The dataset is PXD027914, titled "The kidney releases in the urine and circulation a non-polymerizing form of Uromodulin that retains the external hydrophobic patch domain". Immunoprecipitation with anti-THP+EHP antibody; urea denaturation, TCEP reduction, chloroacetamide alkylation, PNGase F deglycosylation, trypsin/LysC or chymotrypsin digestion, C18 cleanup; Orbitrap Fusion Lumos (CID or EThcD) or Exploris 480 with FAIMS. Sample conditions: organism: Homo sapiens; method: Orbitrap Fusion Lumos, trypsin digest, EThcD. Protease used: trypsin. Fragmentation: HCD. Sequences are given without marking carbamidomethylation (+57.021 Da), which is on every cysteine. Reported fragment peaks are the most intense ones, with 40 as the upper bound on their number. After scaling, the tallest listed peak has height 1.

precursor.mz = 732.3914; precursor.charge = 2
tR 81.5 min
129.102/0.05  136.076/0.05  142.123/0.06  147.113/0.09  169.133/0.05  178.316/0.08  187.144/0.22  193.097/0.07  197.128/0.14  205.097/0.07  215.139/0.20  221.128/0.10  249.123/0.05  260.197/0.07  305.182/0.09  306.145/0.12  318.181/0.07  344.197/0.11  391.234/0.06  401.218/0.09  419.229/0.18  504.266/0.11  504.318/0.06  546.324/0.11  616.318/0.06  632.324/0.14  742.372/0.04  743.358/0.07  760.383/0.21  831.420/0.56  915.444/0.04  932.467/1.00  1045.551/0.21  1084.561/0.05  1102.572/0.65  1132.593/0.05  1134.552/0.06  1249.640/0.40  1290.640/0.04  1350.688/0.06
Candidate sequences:
  LTFGLTAQQDEIK	50%
  LTFGITAQQDEIK	50%
The I/L forms fit the peaks equally well.
Neutral mass: 1462.768 Da
Interpreted peaks for the leading candidate:
m/z 129.102: y1-H2O
m/z 147.113: y1
m/z 187.144: a2
m/z 197.128: b2-H2O
m/z 205.097: int FG
m/z 215.139: b2
m/z 221.128: int TF-CO
m/z 249.123: int TF
m/z 260.197: y2
m/z 306.145: int TFG
m/z 318.181: int FGL
m/z 344.197: b3-H2O
m/z 391.234: a4
m/z 401.218: b4-H2O
m/z 419.229: b4
m/z 504.266: y4
m/z 616.318: y11-H2O++
m/z 632.324: y5
m/z 742.372: y6-H2O
m/z 743.358: y6-NH3
m/z 760.383: y6
m/z 831.420: y7
m/z 915.444: y8-NH3
m/z 932.467: y8
m/z 1045.551: y9
m/z 1084.561: y10-H2O
m/z 1102.572: y10
m/z 1249.640: y11
m/z 1350.688: y12